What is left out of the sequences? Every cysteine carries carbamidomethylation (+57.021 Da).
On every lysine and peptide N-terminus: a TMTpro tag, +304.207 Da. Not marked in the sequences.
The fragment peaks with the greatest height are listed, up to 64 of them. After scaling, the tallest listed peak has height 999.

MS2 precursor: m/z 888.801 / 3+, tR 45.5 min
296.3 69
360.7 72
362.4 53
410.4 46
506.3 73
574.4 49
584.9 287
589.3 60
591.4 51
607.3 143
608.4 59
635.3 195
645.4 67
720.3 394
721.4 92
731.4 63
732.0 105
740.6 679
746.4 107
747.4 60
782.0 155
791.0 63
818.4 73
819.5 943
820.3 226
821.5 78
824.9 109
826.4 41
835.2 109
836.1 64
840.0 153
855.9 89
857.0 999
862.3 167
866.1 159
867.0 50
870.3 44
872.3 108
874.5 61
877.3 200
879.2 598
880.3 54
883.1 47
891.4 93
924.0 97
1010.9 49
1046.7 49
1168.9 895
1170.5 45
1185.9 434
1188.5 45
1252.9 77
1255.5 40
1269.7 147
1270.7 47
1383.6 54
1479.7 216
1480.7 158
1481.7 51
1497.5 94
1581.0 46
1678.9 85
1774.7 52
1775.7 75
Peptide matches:
  GTQEVAPPTPLTPTSHTANTSPR, probability 0.99
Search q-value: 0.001; Measured neutral mass: 2663.381 Da
Peak assignments: {"819.5": "b5+", "740.6": "y14++", "879.2": "y17-H2O++", "1185.9": "b9+", "720.3": "b4+", "584.9": "y11++", "820.3": "b5+ M+1", "1479.7": "y14+", "635.3": "y12++", "1480.7": "y14+ M+1", "782.0": "y15-H2O++", "1269.7": "y12+", "872.3": "b6-H2O+", "746.4": "y7+", "891.4": "b15++", "721.4": "b4+ M+1", "645.4": "y6+", "731.4": "y14-H2O++", "791.0": "y15++", "747.4": "y7+ M+1", "362.4": "b1+", "591.4": "b3+", "1270.7": "y12+ M+1", "1581.0": "y15+"}

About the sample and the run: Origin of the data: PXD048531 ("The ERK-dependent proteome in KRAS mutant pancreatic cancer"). Origin (species): Homo sapiens. Conditions of this sample: material: cultured cells; health: pancreatic ductal adenocarcinoma (KRAS mutant); extract: total peptides (global proteome); multiplexed conditions: SCH772984 1 uM vs vehicle (DMSO), 1 h and 24 h; fraction: 16. Protein cleavage by trypsin. Mass spectrometer: Orbitrap Fusion Lumos. Fragmentation method: CID. Fragments were measured at unit resolution, so match them within 0.5 m/z.